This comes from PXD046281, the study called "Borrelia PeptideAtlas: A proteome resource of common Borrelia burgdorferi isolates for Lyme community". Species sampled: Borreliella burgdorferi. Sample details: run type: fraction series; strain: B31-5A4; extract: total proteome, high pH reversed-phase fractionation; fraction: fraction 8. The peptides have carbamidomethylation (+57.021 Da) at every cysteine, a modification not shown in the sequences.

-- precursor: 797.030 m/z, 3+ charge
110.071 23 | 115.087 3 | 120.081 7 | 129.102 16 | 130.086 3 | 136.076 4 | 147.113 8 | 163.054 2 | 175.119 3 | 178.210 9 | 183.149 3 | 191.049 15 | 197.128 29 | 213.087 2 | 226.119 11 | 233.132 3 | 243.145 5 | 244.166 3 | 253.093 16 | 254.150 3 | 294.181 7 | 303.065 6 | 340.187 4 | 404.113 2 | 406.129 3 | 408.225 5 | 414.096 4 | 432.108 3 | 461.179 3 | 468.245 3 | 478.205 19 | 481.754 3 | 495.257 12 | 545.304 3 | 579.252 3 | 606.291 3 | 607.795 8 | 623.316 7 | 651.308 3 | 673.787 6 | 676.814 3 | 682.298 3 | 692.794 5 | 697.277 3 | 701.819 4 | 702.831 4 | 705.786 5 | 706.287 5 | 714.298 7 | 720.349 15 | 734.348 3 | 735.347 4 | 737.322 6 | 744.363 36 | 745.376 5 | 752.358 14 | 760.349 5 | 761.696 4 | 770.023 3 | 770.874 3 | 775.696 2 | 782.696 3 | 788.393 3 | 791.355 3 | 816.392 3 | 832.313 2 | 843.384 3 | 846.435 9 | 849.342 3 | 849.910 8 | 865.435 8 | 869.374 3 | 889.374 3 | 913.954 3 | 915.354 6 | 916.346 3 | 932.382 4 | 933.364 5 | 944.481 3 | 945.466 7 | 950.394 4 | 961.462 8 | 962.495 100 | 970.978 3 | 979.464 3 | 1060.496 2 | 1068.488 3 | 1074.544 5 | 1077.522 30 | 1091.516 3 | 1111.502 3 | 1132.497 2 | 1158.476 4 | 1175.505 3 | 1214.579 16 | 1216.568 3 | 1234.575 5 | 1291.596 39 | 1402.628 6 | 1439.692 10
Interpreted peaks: {"immonium H": 110.071, "immonium F": 120.081, "y1-H2O": 129.102, "y1-NH3": 130.086, "y1": 147.113, "int DP": 213.087, "int PQ": 226.119, "int HD": 253.093, "y2": 294.181, "int PIE": 340.187, "y3": 408.225, "int PIEQ": 468.245, "int PQHD": 478.205, "y8^2": 481.754, "y4": 495.257, "y5-NH3": 606.291, "y10^2": 607.795, "y5": 623.316, "b12^2": 714.298, "y12^2": 720.349, "y6-H2O": 734.348, "y6": 752.358, "y13^2": 770.874, "parent-CH4SO^3": 775.696, "parent-NH3^3": 791.355, "y15^2": 849.910, "y7": 865.435, "y16^2": 913.954, "y8-H2O": 944.481, "y8-NH3": 945.466, "y8": 962.495, "y9-NH3": 1060.496, "y9": 1077.522, "y19-H2O^2": 1091.516, "b10-CH4SO": 1111.502, "y10": 1214.579, "y12": 1439.692}
Putative peptide: (ac)-M(ox)EEN(deam)KSATPQHDPIEQSNFK
Estimated confidence: 98%
Competing matches: none found
Calculated mass: 2388.0540 Da; Bonds covered: 14 of 19; Order not shown by the fragments: M1-N4, S6-A7, P9-Q10